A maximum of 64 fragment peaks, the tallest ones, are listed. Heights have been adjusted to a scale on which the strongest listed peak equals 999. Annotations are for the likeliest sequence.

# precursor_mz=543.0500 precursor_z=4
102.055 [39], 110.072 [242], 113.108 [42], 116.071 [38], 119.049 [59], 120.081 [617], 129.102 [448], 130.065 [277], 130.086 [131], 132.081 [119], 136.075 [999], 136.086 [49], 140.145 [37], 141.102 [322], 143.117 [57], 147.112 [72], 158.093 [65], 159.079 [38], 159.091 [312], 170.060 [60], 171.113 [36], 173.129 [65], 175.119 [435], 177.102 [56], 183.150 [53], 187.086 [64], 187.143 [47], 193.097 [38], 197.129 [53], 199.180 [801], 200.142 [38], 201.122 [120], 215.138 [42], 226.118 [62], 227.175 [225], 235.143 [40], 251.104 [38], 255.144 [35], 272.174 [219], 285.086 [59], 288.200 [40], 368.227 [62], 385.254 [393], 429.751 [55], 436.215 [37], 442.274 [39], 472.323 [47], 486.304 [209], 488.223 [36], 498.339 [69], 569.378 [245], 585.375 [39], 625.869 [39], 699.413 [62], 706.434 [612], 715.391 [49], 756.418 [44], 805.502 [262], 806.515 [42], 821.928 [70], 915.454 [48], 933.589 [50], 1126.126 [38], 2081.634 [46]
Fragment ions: 175.119: y1 | 288.200: y2 | 385.254: y3 | 498.339: y4 | 569.378: y5 | 706.434: y6 | 805.502: y7 | 933.589: y8 | 158.093: y1-NH3 | 368.227: y3-NH3 | 129.102: a1 | 251.104: int(SY) | 110.072: Imm-H | 136.075: Imm-Y | 159.091: Imm-W
Sequence: [Carbamyl]-LIVWDSYTTNKVHAIPLR (probable, 90%)
Chemical formula: C100H157N27O27
Theoretical neutral mass: 2168.1742 Da
Mass error: -1.5 ppm
From protein: Guanine nucleotide-binding protein G(I)/G(S)/G(T) subunit beta-3 (GNB3, P16520)
Species: Homo sapiens
Neutral mass: 2168.171 Da
Residues whose order the peaks leave open: L1-N10

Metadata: The sample was obtained from Homo sapiens. The sample was digested using trypsin. For these spectra the fragmentation method was HCD.